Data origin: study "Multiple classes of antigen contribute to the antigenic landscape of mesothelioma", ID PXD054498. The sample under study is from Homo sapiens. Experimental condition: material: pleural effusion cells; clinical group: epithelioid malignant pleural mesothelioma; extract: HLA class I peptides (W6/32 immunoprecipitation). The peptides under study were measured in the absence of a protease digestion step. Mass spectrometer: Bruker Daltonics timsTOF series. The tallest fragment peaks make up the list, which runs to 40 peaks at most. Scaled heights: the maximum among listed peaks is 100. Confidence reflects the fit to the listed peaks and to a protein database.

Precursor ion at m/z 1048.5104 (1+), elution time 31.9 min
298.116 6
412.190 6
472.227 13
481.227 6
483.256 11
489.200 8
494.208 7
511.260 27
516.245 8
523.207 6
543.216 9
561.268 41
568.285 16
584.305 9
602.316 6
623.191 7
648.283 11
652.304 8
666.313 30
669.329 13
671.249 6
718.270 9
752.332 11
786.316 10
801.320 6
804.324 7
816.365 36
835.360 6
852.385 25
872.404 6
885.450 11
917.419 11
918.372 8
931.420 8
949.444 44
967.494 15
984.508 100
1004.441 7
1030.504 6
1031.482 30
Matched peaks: 481.227 y(4), 666.313 y(6), 852.385 y(7), 949.444 y(8), 511.260 b(4), 568.285 b(5), 669.329 b(6), 816.365 b(7), 917.419 b(8), 602.316 y(6)-CH4SO, 648.283 y(6)-H2O, 835.360 y(7)-NH3, 885.450 y(8)-CH4SO, 931.420 y(8)-H2O, 652.304 b(6)-NH3, 984.508 precursor-CH4SO, 1030.504 precursor-H2O, 1031.482 precursor-NH3, 412.190 internal-PWQ
Proposed peptide: VPWQGTM[+15.9949]TL
Match probability: 99%
PTMs: oxidation on M7 | Calculated mass: 1047.5059 Da | Intensity explained: 65% | Backbone bonds with an ion: 8 of 8 | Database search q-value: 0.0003 | Source protein: Cystatin-C (CST3, P01034) | Organism: Homo sapiens | Stretches of unproven order: none
Apparently also in the isolation window: MVEEPSMNL, 1+, precursor 1049.46. Ions: 489.200 b(4), 561.268 y(5), 804.324 b(7), 918.372 b(8)